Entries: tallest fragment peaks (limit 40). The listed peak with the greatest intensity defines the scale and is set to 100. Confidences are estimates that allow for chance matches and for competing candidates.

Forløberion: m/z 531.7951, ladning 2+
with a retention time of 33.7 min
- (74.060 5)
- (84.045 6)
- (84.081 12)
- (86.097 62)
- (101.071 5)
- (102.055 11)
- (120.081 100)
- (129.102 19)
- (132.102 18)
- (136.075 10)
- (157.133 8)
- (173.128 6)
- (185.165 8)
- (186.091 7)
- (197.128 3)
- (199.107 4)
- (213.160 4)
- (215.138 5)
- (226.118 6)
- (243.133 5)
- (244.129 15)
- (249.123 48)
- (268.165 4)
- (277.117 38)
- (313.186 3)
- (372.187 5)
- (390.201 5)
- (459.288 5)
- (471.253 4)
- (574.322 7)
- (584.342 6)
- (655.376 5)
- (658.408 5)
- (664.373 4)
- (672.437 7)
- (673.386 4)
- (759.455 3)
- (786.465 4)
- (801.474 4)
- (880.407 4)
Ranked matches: {"FELVDKQAL": "99%"}
Modifications: none | Elemental formula: C49H79N11O15 | Monoisotopic mass: 1061.5757 Da | Precursor error: -0.1 ppm | Share of listed intensity explained: 78% | Cleavages seen: 5 of 8 | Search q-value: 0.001 | Measured neutral mass: 1061.576 Da | Residues whose order the peaks leave open: F1-E2, K6-A8
Annotation: 120.081 = imm(F), 86.097 = imm(L/I), 249.123 = a2, 277.117 = b2, 132.102 = y1, 244.129 = internal DK, 84.081 = imm(K-NH3), 102.055 = imm(E), 185.165 = internal LV-CO, 574.322 = y5, 84.045 = imm(E-H2O), 655.376 = y6-H2O, 101.071 = imm(Q), 243.133 = internal EL, 372.187 = b3-H2O, 215.138 = internal EL-CO, 390.201 = b3, 459.288 = y4, 673.386 = y6, 471.253 = b4-H2O, 786.465 = y7, 213.160 = internal LV, 313.186 = y3-H2O

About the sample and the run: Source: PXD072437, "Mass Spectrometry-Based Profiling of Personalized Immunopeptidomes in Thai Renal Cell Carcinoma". The sample comes from Homo sapiens. Sample conditions: material: kidney tumour tissue; clinical group: renal cell carcinoma; extract: HLA class I immunopeptides (W6/32 immunoprecipitation); fraction: 4. Prep note: protease digestion skipped. The instrument used was Q Exactive HF.